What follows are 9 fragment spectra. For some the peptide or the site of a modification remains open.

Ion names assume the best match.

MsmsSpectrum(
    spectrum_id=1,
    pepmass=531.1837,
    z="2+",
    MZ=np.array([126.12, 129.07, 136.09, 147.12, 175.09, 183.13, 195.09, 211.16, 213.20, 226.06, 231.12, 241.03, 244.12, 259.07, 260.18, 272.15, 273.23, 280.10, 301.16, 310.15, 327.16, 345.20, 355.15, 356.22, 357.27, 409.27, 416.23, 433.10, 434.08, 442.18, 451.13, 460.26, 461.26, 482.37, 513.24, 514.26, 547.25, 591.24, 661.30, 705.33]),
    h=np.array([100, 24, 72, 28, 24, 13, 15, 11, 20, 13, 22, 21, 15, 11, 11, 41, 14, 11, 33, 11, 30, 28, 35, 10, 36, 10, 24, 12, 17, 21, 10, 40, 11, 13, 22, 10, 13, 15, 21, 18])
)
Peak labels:
175.09 y1
231.12 a2
241.03 b2-18
244.12 y2-98
259.07 b2
345.20 y3-98 or a3
355.15 b3-18
460.26 y4-98
461.26 y4-98+i
482.37 prec-98^2
591.24 y5-98
705.33 y6-98
Peptide: EENMDTS(ph)R
How sure: fair, 80%
Lower-ranked matches: EENMDT(ph)SR [speculative, 20%]

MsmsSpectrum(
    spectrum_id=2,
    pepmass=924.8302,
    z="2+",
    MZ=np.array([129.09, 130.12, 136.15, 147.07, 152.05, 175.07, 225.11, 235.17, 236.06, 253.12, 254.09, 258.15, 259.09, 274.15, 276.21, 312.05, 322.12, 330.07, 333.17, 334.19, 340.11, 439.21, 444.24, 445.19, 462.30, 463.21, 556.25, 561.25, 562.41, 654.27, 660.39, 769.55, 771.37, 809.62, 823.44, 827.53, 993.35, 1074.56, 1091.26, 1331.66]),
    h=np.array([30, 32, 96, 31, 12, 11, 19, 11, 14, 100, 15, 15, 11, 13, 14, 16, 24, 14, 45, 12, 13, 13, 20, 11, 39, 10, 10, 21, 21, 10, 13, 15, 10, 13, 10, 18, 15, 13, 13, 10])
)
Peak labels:
129.09 y1-18
130.12 y1-17
147.07 y1
225.11 a2
235.17 b2-18
236.06 b2-17
253.12 b2
258.15 y2-18
276.21 y2
312.05 a3
322.12 b3-18
333.17 y3
340.11 b3
444.24 y4-18
462.30 y4
463.21 y4+i
561.25 y5
660.39 y6
771.37 y7-18
1091.26 b9-98
Peptide: DHSS(ph)QS(ph)EEEVVEGEK
How sure: tentative, 60%
Lower-ranked matches: DHS(ph)SQS(ph)EEEVVEGEK [speculative, 20%]; DHS(ph)S(ph)QSEEEVVEGEK [speculative, 15%]

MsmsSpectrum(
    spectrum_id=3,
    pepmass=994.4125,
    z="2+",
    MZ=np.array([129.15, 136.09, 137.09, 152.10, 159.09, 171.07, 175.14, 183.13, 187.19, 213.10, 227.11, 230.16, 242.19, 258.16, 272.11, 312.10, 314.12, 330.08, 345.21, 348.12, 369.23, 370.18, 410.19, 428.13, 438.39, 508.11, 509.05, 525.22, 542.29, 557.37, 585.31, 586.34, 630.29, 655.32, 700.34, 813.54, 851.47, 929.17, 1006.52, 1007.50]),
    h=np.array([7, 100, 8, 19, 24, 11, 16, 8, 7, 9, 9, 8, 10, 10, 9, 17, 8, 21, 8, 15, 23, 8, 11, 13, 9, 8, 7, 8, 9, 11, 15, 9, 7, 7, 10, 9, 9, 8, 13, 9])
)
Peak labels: none
Peptide: no peptide assigned

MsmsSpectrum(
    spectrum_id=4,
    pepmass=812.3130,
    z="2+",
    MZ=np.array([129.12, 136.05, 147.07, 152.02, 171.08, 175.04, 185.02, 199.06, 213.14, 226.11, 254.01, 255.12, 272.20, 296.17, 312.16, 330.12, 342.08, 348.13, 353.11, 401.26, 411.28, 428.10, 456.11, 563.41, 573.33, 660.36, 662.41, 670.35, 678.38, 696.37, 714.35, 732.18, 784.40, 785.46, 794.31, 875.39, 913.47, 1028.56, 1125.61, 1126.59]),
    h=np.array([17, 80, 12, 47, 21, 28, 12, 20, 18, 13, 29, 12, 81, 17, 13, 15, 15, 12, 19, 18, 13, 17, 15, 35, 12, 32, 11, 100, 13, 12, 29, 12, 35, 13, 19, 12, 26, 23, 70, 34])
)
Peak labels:
175.04 a2 or y1
185.02 b2-18
272.20 y2
342.08 a3
353.11 b3-17
401.26 y3
563.41 y10^2
573.33 y5
662.41 y12-98^2
670.35 y6
784.40 y7
785.46 y7+i
913.47 y8
1028.56 y9
1125.61 y10
1126.59 y10+i
Peptide: DSS(ph)EPDENPATEPR
How sure: tentative, 55%
Lower-ranked matches: DS(ph)SEPDENPATEPR [tentative, 45%]

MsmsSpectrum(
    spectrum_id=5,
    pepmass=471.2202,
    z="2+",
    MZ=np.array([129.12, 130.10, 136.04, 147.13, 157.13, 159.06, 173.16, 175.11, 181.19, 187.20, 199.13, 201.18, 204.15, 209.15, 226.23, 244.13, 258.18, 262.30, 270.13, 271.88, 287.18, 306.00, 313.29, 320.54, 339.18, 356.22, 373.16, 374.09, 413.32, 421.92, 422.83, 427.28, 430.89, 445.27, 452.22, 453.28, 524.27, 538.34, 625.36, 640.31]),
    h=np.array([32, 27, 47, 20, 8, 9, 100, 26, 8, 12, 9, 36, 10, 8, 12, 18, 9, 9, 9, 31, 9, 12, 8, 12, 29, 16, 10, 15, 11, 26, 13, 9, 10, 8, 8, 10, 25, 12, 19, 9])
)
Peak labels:
129.12 y1-18
147.13 y1
173.16 a2
201.18 b2
271.88 y6-98^2 or y5^2
287.18 y3-18
374.09 y4-98
445.27 y5-98
452.22 b5-18
640.31 y6
Peptide: TVTPAS(ph)SAK
How sure: fair, 65%
Lower-ranked matches: TVTPASS(ph)AK [speculative, 25%]; TVT(ph)PASSAK [speculative, 5%]

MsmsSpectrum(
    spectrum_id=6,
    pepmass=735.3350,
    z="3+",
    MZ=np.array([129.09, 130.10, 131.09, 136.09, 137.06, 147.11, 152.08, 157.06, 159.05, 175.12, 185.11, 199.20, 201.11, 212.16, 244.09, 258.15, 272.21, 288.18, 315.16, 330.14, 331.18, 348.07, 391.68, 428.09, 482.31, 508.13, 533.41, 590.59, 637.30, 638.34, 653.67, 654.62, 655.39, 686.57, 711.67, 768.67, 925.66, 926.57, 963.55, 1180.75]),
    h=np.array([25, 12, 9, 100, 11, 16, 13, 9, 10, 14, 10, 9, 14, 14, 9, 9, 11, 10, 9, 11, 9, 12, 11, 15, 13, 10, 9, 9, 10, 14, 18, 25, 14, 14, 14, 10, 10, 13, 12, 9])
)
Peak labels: none
Peptide: unassigned

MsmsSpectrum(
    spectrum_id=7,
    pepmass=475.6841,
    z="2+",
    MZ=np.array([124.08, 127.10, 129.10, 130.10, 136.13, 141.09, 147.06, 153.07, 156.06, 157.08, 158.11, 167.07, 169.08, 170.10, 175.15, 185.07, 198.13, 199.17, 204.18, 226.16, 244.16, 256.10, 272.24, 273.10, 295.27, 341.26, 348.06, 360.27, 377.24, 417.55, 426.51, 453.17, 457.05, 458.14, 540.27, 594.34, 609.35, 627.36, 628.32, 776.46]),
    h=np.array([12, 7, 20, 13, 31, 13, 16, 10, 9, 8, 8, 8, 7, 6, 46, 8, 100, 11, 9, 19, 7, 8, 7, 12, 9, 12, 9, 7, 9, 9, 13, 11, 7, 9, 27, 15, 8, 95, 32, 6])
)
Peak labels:
127.10 b2-98
136.13 immonium Y
175.15 y1
226.16 b3-98
272.24 y2-18
273.10 y2-17
453.17 y3
540.27 y4
609.35 y5-18
627.36 y5
628.32 y5+i
776.46 b7
Peptide: GS(ph)VSSYDR
How sure: good, 95%
Modified residues: phosphorylation on S2 | Molecular formula: C35H56N11O18P | Cleavages seen: 4 of 7

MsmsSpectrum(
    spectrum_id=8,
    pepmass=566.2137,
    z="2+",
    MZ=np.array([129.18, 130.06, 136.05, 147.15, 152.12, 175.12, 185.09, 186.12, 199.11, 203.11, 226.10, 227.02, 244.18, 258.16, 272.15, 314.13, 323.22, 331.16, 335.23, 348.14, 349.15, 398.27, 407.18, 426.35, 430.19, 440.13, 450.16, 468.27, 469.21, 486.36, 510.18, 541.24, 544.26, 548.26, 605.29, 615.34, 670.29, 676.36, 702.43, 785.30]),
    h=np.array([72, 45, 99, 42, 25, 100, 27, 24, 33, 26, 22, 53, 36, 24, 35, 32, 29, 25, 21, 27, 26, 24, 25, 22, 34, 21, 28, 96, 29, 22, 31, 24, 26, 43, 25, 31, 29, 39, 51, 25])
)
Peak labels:
129.18 y1-18
147.15 y1
175.12 a2
185.09 b2-18
203.11 b2
314.13 b3-18
331.16 y3-98
430.19 y4-98
544.26 y5-98
615.34 y6-98
702.43 y7-98
Peptide: DSESANVS(ph)DK
How sure: tentative, 60%
Lower-ranked matches: DSES(ph)ANVSDK [speculative, 35%]

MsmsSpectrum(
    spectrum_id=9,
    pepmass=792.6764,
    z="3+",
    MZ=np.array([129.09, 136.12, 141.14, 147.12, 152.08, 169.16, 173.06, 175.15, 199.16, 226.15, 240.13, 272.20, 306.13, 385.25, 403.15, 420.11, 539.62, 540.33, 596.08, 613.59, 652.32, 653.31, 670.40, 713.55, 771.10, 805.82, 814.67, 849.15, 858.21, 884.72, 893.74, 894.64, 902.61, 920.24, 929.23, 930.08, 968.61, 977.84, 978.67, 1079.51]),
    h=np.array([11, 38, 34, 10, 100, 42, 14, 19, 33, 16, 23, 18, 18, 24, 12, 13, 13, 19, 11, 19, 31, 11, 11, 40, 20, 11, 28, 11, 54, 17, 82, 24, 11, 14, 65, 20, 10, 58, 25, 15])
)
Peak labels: none
Peptide: not identified

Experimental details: Material from Mus musculus was analysed. Instrument = Orbitrap Fusion Lumos. Fragment tolerance: 0.5 m/z.